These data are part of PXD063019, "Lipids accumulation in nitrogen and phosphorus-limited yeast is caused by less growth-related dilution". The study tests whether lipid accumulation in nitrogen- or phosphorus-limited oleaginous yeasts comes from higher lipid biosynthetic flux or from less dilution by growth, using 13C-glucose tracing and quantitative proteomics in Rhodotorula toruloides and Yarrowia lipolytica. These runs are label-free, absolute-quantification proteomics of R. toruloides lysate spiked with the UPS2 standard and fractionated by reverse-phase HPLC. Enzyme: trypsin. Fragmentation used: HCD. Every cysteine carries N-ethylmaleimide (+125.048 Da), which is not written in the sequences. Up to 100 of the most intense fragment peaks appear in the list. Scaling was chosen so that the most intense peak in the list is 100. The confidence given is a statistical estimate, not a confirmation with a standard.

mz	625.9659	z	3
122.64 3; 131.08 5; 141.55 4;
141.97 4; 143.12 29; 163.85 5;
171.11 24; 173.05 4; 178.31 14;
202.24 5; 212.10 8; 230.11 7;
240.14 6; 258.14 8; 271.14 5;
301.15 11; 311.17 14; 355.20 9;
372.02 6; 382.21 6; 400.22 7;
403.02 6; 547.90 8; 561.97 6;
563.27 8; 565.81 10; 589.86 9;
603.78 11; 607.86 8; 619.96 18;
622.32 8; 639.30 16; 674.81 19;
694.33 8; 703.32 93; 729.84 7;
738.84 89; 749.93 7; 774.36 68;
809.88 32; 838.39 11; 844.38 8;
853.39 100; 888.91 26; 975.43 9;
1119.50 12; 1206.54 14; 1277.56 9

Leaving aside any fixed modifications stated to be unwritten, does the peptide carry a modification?
No modifications to list.

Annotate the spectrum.
143.12 -> a2, 171.11 -> b2, 212.10 -> int(ASA-H2O), 230.11 -> int(ASA), 240.14 -> b3-H2O, 258.14 -> b3, 271.14 -> int(AAAG), 301.15 -> int(ASAA), 311.17 -> b4-H2O, 382.21 -> b5-H2O, 400.22 -> b5, 603.78 -> y12++, 619.96 -> precursor-H2O+++, 622.32 -> y6, 639.30 -> y13++, 674.81 -> y14++, 694.33 -> y15-H2O++, 703.32 -> y15++, 729.84 -> y16-H2O++, 738.84 -> y16++, 774.36 -> y17++, 809.88 -> y18++, 838.39 -> y8, 844.38 -> y19-H2O++, 853.39 -> y19++, 888.91 -> y20++, 975.43 -> y9, 1119.50 -> y11, 1206.54 -> y12, 1277.56 -> y13

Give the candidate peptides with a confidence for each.
* VASAAAGAASGSHTDSTTGTR, probability 0.99

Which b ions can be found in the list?
b2, b3 and b5.

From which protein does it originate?
Allergen (FGENESH: predicted gene_8.190, A0A0K3CFI0, Rhodotorula toruloides), residues 75 to 95.

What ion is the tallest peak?
Assignment for m/z 853.39: y19++, i.e. the last 19 residues (SAAAGAASGSHTDSTTGTR), charge 2+.